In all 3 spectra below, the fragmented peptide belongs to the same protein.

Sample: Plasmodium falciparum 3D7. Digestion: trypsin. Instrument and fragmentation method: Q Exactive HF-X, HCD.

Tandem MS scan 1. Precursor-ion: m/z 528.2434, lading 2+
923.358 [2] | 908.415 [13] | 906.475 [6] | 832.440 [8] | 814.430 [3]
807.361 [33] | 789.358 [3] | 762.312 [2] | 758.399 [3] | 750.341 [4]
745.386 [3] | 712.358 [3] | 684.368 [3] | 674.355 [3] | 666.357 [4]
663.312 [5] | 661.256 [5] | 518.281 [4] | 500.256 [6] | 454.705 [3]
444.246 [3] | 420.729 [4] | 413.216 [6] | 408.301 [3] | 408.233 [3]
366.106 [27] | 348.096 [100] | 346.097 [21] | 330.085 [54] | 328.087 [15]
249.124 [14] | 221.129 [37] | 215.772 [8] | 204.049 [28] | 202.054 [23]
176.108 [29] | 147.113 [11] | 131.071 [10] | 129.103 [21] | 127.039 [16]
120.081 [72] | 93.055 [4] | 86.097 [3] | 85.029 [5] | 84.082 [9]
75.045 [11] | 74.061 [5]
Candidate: FTGSYSHEK (0.99)
What each peak is:
74.061,imm. T
84.082,imm. K-NH3
120.081,imm. F
129.103,y1-H2O
147.113,y1
221.129,a2
249.124,b2
413.216,y3
663.312,y5
750.341,y6
789.358,y7-H2O
807.361,y7
908.415,y8

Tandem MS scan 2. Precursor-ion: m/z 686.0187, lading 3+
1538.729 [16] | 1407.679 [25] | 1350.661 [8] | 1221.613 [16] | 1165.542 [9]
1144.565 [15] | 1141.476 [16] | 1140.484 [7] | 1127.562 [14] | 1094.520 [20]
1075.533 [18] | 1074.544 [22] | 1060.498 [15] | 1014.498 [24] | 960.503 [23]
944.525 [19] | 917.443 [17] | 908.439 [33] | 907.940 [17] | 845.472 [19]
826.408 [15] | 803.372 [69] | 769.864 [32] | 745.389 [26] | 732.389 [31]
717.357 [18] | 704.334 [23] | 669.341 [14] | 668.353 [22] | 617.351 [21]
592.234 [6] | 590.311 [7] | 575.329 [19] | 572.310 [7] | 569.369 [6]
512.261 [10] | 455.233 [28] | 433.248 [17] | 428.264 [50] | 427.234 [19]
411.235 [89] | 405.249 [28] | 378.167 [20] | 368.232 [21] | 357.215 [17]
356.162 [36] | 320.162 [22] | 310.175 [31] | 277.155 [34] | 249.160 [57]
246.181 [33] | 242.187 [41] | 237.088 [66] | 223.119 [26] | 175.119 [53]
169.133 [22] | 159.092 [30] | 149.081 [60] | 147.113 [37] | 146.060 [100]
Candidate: IKYIMGEFNDLDNKEVK (0.99)
What each peak is:
147.113,y1
242.187,b2
246.181,y2
357.215,y3-H2O
405.249,b3
704.334,y12^2
732.389,y6
769.864,y13^2
826.408,y14^2
845.472,y7
907.940,y15^2
908.439,y15^2 M+1
960.503,y8
1074.544,y9
1221.613,y10
1350.661,y11
1407.679,y12
1538.729,y13

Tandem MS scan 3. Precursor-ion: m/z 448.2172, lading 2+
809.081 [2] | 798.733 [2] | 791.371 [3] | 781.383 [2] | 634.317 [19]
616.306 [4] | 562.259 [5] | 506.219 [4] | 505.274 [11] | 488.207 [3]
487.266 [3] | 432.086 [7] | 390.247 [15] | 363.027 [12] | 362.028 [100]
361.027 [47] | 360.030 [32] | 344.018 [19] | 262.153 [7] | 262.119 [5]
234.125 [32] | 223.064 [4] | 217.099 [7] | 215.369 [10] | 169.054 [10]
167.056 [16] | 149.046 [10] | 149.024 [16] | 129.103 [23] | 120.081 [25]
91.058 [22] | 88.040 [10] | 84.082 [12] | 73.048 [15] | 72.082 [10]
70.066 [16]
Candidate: NFEDSRK (0.99)
What each peak is:
84.082,imm. K-NH3
88.040,imm. D
120.081,imm. F
129.103,y1-H2O
234.125,a2
262.119,b2
390.247,y3
487.266,y4-H2O
505.274,y4
616.306,y5-H2O
634.317,y5
781.383,y6

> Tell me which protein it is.
Hexokinase (HK, Q02155).

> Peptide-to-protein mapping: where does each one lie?
FTGSYSHEK (132-140), IKYIMGEFNDLDNKEVK (160-176), NFEDSRK (371-377).

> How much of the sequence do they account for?
7% of the sequence (33 out of 493 residues).